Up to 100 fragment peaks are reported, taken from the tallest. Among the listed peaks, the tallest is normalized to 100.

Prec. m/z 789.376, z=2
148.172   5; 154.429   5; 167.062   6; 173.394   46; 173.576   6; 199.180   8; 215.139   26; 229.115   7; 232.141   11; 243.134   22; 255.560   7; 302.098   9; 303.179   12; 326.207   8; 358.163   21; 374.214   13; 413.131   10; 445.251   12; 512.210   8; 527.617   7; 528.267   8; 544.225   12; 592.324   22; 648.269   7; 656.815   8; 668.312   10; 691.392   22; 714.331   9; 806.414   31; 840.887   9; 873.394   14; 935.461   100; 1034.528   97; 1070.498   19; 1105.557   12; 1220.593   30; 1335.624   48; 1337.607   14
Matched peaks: 215.14 [a2], 232.14 [y2], 243.13 [b2], 302.10 [internal DN(deam)A], 303.18 [y3], 358.16 [b3], 374.21 [y4], 445.25 [y5], 544.23 [b5], 592.32 [y6], 668.31 [y13^2], 691.39 [y7], 806.41 [y8], 935.46 [y9], 1034.53 [y10], 1105.56 [y11], 1220.59 [y12], 1335.62 [y13]
Peptide: IEDN(deam)AVEDVFAAAGR (confidence 99%)
Molecular formula: C67H104N18O26 | Monoisotopic mass: 1576.7369 Da | Matched intensity: 71% | Backbone bonds with an ion: 12 of 14 | Protein: Acetoin:2,6-dichlorophenolindophenol oxidoreductase subunit alpha (acoA1, A0A0D8FWC0) | Residues: 212-226 | Organism: Ferrimicrobium acidiphilum | Neutral mass: 1576.737 Da

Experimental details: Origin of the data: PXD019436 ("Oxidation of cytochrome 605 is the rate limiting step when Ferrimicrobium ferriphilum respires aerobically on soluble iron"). The analysed material came from Ferrimicrobium acidiphilum DSM 19497. The sample: run type: fraction series; strain: DSM 19497; material: cells; fraction: basic reverse phase fraction 05. Proteins were proteolysed with trypsin. The peptide ions were fragmented by HCD; the mass spectrometer was Orbitrap Fusion.